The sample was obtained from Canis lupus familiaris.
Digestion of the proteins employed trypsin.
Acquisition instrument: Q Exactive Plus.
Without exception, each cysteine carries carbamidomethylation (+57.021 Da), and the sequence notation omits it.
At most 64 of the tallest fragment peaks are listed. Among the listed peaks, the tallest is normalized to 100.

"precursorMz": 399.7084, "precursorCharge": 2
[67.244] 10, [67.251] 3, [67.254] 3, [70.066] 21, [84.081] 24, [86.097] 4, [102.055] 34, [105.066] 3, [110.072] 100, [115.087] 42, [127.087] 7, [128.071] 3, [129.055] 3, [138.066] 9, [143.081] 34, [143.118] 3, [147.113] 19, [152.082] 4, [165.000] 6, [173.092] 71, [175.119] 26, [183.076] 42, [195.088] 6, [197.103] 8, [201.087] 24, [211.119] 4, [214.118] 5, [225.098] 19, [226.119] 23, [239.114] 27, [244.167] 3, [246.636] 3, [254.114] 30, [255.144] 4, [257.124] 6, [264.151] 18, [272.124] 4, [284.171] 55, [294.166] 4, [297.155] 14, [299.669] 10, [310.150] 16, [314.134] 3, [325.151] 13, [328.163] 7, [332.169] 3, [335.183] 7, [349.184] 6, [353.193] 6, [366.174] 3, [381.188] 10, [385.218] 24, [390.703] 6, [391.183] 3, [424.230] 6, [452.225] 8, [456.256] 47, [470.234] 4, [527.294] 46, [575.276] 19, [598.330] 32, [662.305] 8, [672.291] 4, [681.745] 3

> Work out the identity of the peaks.
84.081 K-17 immonium
102.055 a1
110.072 H immonium
115.087 AA-28 internal
143.081 AA internal
147.113 y1
173.092 a2
183.076 b2-18
201.087 b2
211.119 TH-28 internal
214.118 AAA internal
239.114 TH internal
254.114 b3-18
255.144 y5-18^2+
264.151 y5^2+
272.124 b3
284.171 y2
299.669 y6^2+
310.150 ATH internal
325.151 b4-18
381.188 AATH internal
385.218 y3
390.703 precursor-18^2+
456.256 y4
527.294 y5
598.330 y6

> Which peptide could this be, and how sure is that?
EAAAATHK
Confidence in the match: 99%

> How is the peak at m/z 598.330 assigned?
The peak at m/z 598.330 belongs to y6, i.e. the last 6 residues (AAATHK), charge 1+.

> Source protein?
Plectin (PLEC, A0A8I3N0L9), residues 1821 to 1828.

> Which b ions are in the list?
b2 and b3.

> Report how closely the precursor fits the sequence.
A theoretical m/z of 399.7089 puts the error at -1.1 ppm.